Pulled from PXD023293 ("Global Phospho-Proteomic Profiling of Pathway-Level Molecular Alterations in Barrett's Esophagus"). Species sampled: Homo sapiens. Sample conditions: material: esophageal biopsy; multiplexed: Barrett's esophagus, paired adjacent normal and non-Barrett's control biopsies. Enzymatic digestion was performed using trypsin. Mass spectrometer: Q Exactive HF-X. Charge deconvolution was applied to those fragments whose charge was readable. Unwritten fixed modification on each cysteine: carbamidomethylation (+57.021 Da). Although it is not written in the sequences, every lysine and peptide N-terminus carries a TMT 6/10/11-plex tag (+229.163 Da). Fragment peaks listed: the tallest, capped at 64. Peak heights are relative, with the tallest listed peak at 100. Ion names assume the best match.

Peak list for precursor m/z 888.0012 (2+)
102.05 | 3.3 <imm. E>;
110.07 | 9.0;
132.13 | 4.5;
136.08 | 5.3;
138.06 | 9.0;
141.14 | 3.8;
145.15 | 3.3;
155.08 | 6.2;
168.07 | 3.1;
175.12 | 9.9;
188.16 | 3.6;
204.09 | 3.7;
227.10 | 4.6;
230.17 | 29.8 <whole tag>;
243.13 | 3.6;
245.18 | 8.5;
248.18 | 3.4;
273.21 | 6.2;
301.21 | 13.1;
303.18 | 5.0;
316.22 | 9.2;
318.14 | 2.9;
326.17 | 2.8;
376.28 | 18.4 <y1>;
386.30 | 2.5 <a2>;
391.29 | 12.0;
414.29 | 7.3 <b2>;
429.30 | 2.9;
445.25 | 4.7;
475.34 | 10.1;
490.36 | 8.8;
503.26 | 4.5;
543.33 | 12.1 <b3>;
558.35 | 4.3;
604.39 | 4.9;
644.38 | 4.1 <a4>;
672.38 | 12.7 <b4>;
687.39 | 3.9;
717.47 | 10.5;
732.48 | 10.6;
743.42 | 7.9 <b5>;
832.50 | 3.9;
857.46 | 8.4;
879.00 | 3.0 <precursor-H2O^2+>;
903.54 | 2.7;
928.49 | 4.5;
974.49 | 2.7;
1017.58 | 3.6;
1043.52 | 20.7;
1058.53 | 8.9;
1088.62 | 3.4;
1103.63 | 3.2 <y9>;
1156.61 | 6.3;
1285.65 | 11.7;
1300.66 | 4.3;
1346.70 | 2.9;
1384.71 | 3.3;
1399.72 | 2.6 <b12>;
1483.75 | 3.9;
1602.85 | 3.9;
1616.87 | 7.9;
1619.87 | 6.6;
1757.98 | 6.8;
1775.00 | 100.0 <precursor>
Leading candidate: IAEEALGGLDNSK, 90%
Calculated mass: 1773.9878 Da
Matched intensity: 40%
Bonds covered: 5 of 12
Protein match: Zinc finger and SCAN domain-containing protein 30 (ZSCAN30, Q86W11)
Species: Homo sapiens
Neutral mass: 1773.988 Da
Order not shown by the fragments: I1-A2, L6-S12